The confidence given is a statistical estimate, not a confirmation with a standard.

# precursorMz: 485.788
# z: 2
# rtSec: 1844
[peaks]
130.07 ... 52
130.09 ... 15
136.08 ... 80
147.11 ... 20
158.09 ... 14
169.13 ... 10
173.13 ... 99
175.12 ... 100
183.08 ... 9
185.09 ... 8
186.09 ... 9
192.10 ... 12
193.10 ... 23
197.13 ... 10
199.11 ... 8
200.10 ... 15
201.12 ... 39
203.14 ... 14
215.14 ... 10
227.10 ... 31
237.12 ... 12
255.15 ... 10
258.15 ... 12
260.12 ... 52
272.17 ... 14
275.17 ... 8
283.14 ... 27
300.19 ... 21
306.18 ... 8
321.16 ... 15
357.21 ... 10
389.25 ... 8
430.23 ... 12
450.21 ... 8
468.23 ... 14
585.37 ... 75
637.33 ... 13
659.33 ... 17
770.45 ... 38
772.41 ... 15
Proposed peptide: SLGQPVTLR (confident)
PTMs: none | Share of listed intensity explained: 44% | Bonds covered: 5 of 8 | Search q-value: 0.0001 | Order not shown by the fragments: S1-L2, P5-V6, T7-L8
What each peak is:
| m/z | ion |
|---|---|
| 158.09 | y1-NH3 |
| 169.13 | internal-PV-CO |
| 173.13 | a2 |
| 175.12 | y1 |
| 186.09 | internal-GQ |
| 197.13 | internal-PV |
| 201.12 | b2 |
| 215.14 | internal-TL |
| 258.15 | b3 |
| 389.25 | y3 |
| 585.37 | y5 |
| 770.45 | y7 |

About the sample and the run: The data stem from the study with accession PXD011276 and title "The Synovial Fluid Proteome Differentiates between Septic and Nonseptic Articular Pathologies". Taxon: Equus caballus. Sample conditions: material: synovial fluid; health: healthy; collection: post mortem, abattoir; extract: ProteoMiner low-abundance protein enrichment, on-bead tryptic digest. Protease used: trypsin. Acquired on Q Exactive.